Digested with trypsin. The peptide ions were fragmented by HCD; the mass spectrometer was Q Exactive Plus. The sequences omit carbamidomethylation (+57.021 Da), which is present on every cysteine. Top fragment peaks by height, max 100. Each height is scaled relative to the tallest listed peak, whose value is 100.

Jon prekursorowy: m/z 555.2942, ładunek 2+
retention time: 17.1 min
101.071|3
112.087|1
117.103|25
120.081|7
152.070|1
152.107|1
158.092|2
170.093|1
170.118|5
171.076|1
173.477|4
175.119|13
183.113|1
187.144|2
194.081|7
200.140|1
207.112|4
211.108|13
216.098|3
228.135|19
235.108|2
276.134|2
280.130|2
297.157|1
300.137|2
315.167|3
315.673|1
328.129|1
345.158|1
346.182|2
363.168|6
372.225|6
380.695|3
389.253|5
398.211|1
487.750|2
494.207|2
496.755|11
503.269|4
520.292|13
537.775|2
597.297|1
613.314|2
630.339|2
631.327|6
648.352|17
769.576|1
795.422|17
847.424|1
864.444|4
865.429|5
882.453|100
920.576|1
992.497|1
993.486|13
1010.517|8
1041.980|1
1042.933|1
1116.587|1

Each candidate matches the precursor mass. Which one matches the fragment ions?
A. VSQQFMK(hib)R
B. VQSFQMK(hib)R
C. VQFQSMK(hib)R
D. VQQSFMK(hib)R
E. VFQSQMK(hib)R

B, i.e. VQSFQMK(hib)R. b and y ions that find a matching peak: 7 for A, 10 for B, 7 for C, 6 for D and 5 for E.

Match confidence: 90%
Peak identities:
y1: 175.119
y2: 389.253
y3: 520.292
y4: 648.352
y5: 795.422
y5²⁺: 398.211
y6: 882.453
y7: 1010.517
b2: 228.135
b3: 315.167
y1-NH3: 158.092
y2-NH3: 372.225
y3-NH3: 503.269
y4-H2O: 630.339
y4-NH3: 631.327
y6-H2O: 864.444
y6-NH3: 865.429
y7-H2O: 992.497
y7-NH3: 993.486
y7-H2O²⁺: 496.755
b2-NH3: 211.108
b3-H2O: 297.157
a2: 200.140
internal SF-CO: 207.112
internal QS: 216.098
internal SF: 235.108
internal FQ: 276.134
internal QSF-H2O: 345.158
internal MK(hib): 346.182
internal QSF: 363.168
internal SFQM: 494.207
imm. Q: 101.071
imm. R-NH3: 112.087
imm. F: 120.081